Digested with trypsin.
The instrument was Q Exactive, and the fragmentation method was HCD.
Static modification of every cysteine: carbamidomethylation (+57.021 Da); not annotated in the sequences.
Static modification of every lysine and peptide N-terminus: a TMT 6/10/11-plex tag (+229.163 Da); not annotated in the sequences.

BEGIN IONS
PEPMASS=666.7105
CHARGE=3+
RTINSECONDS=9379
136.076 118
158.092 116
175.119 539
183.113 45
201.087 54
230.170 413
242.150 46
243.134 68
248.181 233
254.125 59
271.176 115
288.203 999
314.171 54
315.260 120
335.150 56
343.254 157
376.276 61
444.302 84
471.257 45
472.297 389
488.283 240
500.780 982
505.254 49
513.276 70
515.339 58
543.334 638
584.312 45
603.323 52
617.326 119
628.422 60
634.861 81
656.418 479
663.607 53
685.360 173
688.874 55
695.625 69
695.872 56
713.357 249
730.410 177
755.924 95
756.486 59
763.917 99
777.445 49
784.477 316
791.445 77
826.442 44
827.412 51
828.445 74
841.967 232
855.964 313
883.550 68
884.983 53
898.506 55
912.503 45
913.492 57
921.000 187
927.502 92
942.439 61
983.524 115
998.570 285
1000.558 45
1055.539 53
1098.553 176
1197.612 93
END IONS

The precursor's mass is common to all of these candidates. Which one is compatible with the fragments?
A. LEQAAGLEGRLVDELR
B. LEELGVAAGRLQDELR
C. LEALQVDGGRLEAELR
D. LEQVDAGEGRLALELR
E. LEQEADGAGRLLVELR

Best fit: C

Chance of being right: 0.99
Peak assignments:
y2: 288.203
y9++: 500.780
b3: 543.334
y1: 175.119
b4: 656.418
tag ion: 230.170
b2: 472.297
b5: 784.477
b14++: 855.964
b7: 998.570
y4: 488.283
y6: 730.410
y10-NH3: 1098.553
b1: 343.254
a1: 315.260
y5: 617.326
y1-NH3: 158.092
y2-NH3: 271.176
y9-NH3: 983.524
y14++: 763.917
b12++: 755.924
y11-NH3: 1197.612
a2: 444.302
b10++: 634.861
b13++: 791.445
y15++: 828.445
b6: 883.550
int LE: 243.134
a4: 628.422
a5: 756.486
a3: 515.339
int EA: 201.087
int EAL: 314.171
int LQ: 242.150
y4-NH3: 471.257
y9: 1000.558
b15++: 912.503